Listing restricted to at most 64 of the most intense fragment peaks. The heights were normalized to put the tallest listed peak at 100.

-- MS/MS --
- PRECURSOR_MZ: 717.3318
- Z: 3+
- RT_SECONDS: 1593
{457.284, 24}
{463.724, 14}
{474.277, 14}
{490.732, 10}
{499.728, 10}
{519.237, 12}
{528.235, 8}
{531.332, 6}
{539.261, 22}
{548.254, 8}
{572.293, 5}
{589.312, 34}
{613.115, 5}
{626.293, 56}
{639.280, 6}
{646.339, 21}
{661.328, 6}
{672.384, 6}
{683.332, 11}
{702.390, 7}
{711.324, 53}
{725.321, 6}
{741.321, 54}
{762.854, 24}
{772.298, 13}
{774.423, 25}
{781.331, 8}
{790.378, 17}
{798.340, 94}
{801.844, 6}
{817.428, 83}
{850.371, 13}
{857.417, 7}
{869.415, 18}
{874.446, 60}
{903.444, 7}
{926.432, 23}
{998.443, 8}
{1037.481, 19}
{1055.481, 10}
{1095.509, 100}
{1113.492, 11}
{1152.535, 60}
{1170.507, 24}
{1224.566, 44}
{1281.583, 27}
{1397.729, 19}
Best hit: RIGFDLDYDEK[Carbamidomethyl]DSSYNR - 45%; or RIGFDLDYDEKD[Carbamidomethyl]SSYNR - 15%; or RIGFDLDYDE[Carbamidomethyl]KDSSYNR - 10%
Marked peaks (first sequence): 463.724 (y7^2), 474.277 (b4), 519.237 (y8-H2O^2), 528.235 (y8^2), 539.261 (y4), 548.254 (b9^2), 572.293 (b5-NH3), 589.312 (b5), 626.293 (y5), 702.390 (b6), 711.324 (precursor-H2O^3), 741.321 (y6), 762.854 (b12^2), 781.331 (y12^2), 817.428 (b7), 926.432 (y7), 1037.481 (y8-H2O), 1055.481 (y8), 1095.509 (b9), 1170.507 (y9), 1224.566 (b10)

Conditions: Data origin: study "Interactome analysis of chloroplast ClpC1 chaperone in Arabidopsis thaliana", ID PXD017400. Organism of origin: Arabidopsis thaliana. Sample conditions: material: rosette leaf, StrepTactin affinity eluate. Cleavage enzyme: trypsin. The instrument used was Q Exactive.